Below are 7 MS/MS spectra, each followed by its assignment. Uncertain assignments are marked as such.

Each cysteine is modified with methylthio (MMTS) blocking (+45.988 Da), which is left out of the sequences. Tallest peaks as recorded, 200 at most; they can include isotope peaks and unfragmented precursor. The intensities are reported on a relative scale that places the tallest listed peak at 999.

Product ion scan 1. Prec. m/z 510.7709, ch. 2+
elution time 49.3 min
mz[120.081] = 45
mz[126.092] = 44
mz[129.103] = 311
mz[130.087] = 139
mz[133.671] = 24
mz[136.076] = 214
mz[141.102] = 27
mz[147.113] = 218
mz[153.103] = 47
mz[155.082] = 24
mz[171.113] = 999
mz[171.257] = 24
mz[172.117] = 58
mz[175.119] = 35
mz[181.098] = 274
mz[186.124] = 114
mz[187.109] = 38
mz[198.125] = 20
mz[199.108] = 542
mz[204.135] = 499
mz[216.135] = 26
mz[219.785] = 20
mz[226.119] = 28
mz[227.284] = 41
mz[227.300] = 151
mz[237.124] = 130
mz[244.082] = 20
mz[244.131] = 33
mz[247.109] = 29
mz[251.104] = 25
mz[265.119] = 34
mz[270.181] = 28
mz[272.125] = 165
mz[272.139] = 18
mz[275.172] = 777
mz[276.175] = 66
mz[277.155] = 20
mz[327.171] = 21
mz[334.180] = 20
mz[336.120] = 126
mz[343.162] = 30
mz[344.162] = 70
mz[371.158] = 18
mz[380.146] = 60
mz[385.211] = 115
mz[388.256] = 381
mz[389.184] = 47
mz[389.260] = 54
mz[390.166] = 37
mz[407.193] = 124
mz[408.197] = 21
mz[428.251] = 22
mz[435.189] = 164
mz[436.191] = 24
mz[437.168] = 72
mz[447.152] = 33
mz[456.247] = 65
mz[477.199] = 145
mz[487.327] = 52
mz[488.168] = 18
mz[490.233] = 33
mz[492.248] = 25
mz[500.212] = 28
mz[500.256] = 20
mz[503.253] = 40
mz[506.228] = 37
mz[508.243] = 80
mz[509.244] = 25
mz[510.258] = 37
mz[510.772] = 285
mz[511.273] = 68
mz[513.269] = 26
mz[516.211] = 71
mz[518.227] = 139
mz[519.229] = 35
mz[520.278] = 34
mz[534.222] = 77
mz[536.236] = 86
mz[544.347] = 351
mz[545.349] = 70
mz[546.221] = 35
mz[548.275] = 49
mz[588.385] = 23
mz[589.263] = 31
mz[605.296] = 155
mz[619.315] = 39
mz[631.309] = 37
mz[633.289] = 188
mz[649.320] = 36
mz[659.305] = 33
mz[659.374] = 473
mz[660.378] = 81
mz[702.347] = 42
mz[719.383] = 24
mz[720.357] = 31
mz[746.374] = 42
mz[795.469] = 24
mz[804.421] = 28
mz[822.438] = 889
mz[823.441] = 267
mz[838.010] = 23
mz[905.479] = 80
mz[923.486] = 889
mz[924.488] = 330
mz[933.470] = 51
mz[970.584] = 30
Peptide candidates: unassigned
Neutral mass: 1019.527 Da

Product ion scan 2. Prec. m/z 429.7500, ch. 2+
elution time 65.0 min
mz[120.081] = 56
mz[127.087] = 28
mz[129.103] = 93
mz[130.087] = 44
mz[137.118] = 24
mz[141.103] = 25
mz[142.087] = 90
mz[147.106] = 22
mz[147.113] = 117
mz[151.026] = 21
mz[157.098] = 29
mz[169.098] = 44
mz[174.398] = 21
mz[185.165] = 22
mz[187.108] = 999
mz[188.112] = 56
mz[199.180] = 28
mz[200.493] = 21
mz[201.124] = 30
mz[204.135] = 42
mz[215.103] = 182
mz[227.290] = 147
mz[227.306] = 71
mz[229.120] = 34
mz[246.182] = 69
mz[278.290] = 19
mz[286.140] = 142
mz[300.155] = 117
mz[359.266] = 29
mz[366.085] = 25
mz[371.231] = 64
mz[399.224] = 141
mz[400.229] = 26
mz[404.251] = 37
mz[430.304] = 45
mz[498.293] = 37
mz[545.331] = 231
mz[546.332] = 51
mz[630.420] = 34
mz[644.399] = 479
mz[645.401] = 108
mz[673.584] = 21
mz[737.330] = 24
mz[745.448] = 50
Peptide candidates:
1. DVVGELVK - 0.85
Bonds covered: 5 of 7; Neutral mass: 857.485 Da; Order not fixed by the main ion series: D1-V2, G4-E5
Marked peaks:
147.11: y1
246.18: y2
359.27: y3
545.33: y5
644.40: y6
215.10: b2
129.10: y1-H2O
130.09: y1-NH3
187.11: a2
157.10: internal-VG
286.14: internal-VGE
300.16: internal-GEL
399.22: internal-VGEL
188.11: a2 iso1
400.23: internal-VGEL iso1
546.33: y5 iso1
645.40: y6 iso1

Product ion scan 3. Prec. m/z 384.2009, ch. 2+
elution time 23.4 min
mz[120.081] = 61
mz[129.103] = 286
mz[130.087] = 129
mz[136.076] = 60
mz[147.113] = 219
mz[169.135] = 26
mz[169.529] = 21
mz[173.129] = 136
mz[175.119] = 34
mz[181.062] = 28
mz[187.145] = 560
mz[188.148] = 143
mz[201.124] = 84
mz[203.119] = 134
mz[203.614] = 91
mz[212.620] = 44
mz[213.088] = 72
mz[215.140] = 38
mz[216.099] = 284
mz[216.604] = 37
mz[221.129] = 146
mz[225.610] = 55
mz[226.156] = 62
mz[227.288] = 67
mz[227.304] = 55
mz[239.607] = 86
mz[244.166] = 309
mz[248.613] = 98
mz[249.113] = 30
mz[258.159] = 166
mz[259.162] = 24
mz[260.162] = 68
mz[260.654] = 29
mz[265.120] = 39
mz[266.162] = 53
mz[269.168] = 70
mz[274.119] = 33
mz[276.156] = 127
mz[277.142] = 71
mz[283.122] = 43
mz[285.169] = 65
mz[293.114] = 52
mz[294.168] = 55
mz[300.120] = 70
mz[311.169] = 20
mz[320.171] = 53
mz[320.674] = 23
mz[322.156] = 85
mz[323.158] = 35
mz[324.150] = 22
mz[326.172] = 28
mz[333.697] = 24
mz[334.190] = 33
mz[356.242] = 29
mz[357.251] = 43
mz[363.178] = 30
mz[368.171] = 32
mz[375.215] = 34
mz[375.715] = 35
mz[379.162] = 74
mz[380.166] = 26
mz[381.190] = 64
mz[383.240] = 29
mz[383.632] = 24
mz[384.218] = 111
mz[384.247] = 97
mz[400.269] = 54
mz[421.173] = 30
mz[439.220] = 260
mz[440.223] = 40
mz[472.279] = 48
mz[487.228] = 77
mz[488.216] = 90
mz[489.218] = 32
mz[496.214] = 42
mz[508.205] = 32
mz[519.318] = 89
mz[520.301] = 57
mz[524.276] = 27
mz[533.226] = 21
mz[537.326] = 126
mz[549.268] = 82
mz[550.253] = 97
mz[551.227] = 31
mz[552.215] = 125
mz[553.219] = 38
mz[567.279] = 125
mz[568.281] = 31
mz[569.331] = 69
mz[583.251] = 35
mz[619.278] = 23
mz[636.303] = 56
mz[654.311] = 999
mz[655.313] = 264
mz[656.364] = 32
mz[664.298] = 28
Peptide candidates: unidentified
Neutral mass: 766.387 Da

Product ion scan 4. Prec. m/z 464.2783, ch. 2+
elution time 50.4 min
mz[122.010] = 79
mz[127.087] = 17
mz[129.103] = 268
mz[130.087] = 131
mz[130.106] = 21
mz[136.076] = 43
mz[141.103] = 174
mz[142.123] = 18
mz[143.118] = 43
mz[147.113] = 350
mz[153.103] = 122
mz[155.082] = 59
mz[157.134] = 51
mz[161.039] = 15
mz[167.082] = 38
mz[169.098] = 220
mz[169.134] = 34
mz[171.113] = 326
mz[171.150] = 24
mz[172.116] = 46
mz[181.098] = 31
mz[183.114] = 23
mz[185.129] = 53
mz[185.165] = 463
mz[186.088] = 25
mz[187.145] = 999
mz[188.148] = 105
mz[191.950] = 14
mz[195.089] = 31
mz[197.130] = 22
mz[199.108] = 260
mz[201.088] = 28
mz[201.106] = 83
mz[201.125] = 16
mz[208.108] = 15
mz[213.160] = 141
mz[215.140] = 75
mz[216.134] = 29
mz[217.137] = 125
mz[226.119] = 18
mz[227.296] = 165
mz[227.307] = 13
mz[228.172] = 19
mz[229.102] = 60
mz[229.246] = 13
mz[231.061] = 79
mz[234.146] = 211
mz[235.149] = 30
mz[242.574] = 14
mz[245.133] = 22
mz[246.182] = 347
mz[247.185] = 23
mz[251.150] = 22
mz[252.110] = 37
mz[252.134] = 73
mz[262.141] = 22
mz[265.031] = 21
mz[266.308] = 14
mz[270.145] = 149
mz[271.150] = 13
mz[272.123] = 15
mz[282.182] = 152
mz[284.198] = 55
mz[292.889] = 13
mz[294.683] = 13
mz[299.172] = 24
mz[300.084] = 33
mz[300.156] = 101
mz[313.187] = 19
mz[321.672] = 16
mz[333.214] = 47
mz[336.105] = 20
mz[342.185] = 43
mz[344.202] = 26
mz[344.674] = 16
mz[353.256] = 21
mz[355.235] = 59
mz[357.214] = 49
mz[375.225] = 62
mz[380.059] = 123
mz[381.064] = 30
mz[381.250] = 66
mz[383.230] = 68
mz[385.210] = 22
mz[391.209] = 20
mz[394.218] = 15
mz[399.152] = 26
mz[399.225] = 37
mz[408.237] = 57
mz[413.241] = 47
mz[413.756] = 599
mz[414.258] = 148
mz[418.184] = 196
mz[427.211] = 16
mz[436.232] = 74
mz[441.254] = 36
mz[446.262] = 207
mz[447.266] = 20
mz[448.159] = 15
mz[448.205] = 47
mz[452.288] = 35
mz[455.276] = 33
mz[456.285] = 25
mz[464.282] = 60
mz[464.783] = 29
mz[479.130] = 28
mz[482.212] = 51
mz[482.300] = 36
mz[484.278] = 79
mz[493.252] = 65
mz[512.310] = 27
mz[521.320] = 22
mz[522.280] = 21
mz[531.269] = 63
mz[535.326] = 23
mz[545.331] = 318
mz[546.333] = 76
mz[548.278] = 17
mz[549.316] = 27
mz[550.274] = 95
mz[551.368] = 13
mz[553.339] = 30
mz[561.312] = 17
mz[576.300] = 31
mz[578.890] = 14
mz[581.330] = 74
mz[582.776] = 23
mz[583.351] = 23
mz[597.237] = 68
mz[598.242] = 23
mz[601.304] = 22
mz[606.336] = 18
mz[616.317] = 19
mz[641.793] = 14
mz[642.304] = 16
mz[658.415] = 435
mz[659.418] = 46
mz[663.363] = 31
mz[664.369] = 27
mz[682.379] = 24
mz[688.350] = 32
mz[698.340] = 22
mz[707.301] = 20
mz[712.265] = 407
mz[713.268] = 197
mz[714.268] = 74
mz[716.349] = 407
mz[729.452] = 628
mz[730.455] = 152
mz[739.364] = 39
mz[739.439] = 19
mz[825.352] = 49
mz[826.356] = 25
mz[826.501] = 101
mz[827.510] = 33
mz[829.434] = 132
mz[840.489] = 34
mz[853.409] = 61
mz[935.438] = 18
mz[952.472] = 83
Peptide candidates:
1. APTLVDALK - 0.65
Neutral mass: 926.542 Da
Marked peaks:
147.11: y1
446.26: y4
545.33: y5
658.42: y6
169.10: b2
270.15: b3
383.23: b4
482.30: b5
129.10: y1-H2O
130.09: y1-NH3
252.13: b3-H2O
141.10: a2
355.24: a4
455.28: prec-H2O++
464.28: prec++
130.11: y1-H2O iso1
271.15: b3 iso1
447.27: y4 iso1
464.78: prec++ iso1
546.33: y5 iso1
659.42: y6 iso1

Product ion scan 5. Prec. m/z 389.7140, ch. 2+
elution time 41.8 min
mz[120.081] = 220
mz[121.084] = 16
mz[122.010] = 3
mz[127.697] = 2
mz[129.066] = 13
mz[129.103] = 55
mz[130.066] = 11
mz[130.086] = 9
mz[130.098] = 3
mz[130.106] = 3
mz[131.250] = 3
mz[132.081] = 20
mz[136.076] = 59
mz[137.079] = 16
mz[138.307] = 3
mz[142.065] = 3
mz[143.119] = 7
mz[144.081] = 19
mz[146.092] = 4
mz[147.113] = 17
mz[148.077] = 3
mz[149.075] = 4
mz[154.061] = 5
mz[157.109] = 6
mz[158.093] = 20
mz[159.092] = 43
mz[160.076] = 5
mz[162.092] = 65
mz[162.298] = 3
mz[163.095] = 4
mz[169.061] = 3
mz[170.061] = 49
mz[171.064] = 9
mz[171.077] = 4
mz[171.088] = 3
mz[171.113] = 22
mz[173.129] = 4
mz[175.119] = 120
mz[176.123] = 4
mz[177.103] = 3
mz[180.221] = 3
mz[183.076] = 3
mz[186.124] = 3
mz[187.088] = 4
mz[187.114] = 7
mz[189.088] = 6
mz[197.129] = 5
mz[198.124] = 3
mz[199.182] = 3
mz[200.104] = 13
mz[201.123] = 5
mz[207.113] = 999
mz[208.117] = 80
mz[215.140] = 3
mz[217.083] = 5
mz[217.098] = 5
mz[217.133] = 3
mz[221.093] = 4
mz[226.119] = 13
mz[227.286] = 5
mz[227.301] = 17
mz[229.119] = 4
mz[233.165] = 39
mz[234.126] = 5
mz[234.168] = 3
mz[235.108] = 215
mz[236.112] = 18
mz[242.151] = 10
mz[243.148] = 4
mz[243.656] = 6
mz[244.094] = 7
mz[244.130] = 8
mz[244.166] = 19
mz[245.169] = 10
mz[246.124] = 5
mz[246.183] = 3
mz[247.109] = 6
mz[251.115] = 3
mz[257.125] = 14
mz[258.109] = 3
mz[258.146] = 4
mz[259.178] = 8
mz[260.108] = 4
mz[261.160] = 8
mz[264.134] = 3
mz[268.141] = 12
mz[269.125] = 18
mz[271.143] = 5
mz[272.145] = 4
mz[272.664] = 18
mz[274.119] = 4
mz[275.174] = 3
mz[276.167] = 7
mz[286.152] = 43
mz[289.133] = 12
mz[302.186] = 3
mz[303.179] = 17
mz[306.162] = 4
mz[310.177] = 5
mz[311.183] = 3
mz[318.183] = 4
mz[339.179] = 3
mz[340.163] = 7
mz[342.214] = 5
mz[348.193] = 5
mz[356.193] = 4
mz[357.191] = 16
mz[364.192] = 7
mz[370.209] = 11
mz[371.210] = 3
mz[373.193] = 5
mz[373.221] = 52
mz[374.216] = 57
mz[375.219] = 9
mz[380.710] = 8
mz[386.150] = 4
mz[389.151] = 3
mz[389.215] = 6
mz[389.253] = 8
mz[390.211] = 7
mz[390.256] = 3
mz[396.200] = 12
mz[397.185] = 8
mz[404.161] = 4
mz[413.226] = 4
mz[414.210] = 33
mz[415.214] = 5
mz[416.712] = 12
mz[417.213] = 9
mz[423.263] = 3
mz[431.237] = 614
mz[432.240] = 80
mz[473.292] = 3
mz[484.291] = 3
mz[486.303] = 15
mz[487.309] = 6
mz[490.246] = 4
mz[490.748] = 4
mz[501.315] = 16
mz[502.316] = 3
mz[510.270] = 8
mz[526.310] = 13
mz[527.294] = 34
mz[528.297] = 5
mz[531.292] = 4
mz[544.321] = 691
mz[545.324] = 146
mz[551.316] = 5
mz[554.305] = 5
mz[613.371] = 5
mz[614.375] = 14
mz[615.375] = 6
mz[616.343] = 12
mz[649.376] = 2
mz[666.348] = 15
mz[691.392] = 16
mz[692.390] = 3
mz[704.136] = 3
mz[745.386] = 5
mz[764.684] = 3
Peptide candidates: none found
Neutral mass: 777.413 Da

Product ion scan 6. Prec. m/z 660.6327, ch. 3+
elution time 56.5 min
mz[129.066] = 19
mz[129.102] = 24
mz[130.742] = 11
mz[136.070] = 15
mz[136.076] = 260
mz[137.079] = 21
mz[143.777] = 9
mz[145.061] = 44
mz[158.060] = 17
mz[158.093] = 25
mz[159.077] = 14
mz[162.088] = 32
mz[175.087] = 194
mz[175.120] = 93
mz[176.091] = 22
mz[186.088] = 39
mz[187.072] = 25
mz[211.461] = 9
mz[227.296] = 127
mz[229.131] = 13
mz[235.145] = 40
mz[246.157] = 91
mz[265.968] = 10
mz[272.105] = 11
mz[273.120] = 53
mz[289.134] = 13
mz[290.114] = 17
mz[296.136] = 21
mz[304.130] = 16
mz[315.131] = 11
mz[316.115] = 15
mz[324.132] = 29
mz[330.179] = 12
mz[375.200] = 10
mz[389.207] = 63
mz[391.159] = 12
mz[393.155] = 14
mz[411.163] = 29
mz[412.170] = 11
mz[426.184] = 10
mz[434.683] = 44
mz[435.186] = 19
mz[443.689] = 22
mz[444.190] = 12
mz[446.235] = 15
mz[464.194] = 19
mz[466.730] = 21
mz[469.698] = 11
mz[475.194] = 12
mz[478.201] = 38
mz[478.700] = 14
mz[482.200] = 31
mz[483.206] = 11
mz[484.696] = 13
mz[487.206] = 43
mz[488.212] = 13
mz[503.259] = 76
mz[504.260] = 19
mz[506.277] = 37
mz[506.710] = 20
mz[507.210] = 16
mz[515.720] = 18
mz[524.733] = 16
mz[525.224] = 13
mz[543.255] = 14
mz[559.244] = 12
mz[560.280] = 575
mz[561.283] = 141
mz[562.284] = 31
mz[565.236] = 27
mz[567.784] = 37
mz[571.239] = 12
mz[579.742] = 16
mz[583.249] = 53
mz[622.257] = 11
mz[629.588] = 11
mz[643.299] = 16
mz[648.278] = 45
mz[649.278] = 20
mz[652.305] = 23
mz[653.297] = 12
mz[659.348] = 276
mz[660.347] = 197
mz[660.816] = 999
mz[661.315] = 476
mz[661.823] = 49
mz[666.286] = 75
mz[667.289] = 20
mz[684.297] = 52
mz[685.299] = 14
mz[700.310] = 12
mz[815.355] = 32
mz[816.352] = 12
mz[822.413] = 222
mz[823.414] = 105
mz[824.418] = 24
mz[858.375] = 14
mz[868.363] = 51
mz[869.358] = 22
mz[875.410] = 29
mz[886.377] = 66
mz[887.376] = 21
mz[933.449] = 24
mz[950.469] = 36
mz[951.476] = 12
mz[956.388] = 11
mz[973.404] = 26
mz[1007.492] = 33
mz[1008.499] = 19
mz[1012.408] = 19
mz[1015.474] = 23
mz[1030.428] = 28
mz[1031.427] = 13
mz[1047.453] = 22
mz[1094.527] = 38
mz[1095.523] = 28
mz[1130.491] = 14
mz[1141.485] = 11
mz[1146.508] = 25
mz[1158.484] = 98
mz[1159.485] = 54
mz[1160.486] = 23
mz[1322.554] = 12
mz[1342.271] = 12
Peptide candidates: none found
Neutral mass: 1978.876 Da

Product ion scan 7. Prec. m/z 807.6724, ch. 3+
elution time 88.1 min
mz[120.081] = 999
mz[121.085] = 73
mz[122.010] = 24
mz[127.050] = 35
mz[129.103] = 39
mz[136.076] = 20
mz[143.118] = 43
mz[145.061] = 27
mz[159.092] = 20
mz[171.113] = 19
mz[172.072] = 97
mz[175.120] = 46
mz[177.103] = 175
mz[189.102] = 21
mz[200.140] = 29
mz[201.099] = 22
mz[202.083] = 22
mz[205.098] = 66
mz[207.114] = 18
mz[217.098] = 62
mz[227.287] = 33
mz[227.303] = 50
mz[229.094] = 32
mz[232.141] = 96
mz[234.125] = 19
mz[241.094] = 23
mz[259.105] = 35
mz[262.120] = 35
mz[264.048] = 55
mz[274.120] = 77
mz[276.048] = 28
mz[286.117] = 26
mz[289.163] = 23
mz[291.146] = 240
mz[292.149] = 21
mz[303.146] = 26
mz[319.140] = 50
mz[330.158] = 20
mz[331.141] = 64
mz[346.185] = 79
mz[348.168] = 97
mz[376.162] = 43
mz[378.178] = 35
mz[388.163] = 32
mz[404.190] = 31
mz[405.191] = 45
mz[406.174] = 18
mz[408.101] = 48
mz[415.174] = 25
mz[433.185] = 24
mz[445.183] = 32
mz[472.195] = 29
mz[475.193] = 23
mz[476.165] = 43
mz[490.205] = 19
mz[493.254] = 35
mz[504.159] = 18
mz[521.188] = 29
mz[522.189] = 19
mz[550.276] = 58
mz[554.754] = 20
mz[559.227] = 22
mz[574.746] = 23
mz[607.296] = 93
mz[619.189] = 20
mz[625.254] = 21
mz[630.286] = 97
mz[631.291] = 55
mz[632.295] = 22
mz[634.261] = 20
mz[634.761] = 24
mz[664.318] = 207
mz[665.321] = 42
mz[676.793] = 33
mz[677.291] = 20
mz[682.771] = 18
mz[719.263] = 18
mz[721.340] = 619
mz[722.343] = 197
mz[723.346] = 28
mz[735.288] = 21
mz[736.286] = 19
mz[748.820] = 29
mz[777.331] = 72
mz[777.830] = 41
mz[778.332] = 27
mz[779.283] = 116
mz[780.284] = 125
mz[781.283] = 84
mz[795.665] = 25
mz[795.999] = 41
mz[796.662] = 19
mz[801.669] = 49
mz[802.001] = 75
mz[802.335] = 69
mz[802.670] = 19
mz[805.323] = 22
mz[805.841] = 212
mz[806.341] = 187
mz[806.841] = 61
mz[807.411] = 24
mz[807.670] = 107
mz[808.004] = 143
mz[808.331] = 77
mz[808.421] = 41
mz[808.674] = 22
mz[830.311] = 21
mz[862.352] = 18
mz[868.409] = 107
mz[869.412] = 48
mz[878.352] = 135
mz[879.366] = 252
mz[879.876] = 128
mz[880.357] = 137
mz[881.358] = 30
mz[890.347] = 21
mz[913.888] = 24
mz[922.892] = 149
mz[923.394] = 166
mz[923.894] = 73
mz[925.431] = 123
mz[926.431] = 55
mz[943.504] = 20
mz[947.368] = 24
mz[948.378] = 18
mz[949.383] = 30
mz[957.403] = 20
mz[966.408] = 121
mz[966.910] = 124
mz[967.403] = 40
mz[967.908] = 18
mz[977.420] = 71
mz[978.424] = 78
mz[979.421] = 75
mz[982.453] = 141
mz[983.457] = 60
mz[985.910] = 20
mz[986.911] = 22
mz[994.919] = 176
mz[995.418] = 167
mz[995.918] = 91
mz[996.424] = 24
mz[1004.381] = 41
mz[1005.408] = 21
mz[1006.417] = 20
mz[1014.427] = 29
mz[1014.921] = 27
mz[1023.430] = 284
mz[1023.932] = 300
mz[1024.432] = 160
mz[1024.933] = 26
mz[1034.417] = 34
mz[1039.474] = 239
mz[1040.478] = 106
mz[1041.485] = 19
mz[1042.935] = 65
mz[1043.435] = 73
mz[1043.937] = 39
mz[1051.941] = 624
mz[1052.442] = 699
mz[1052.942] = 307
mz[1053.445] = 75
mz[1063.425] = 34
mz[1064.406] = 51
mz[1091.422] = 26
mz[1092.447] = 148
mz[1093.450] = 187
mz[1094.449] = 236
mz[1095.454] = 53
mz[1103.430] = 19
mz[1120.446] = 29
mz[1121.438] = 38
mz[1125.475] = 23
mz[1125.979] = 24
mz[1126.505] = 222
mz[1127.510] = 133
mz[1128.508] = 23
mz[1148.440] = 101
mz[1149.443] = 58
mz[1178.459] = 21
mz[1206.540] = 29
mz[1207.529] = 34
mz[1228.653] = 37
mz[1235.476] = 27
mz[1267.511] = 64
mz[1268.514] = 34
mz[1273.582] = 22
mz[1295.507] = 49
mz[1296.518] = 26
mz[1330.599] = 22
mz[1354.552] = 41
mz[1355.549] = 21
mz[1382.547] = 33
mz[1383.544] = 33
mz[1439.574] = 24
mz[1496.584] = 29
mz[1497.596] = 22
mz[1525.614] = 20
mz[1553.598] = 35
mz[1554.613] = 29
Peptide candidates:
1. GYGGGGRREGGGYGGGDGGSYGGGGGGW - 0.90
Bonds covered: 7 of 27; Neutral mass: 2419.995 Da; Order not fixed by the main ion series: G1-R7, R8-G22
Marked peaks:
205.10: y1
262.12: y2
319.14: y3
376.16: y4
433.19: y5
490.21: y6
303.15: b7++
966.41: b22++
994.92: b23++
1023.43: b24++
1051.94: b25++
1092.45: y26-NH3++
1206.54: b13-H2O
1207.53: b13-NH3
957.40: b22-H2O++
985.91: b23-H2O++
1014.43: b24-H2O++
1042.94: b25-H2O++
801.67: prec-H2O+++
807.67: prec+++
136.08: imm. Y
159.09: imm. W
802.00: prec-H2O+++ iso1
802.34: prec-H2O+++ iso2
802.67: prec-H2O+++ iso3
808.00: prec+++ iso1
808.33: prec+++ iso2
966.91: b22++ iso1
967.40: b22++ iso2
967.91: b22++ iso3
995.42: b23++ iso1
995.92: b23++ iso2
996.42: b23++ iso3
1014.92: b24-H2O++ iso1
1023.93: b24++ iso1
1024.43: b24++ iso2
1024.93: b24++ iso3
1043.44: b25-H2O++ iso1
1043.94: b25-H2O++ iso2
1052.44: b25++ iso1
1052.94: b25++ iso2
1053.45: b25++ iso3

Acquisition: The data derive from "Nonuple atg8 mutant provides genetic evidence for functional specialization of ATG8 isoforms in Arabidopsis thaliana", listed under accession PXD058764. The origin of the sample is Arabidopsis thaliana. The study tests whether the nine ATG8 isoforms of Arabidopsis thaliana have specialised functions, using a nonuple atg8 mutant complemented with single isoforms. Proximity labelling proteomics (TurboID fused to ATG8A or ATG8H, with TurboID alone as control) in seedlings under nitrogen starvation or control medium identifies isoform-specific interactors. The sample: strain: Col-0; material: seedlings, 7-day-old; extract: streptavidin pull-down of biotinylated proteins, on-bead trypsin digest. Digest: trypsin. Fragment spectra were generated by HCD and measured on Orbitrap Exploris 480.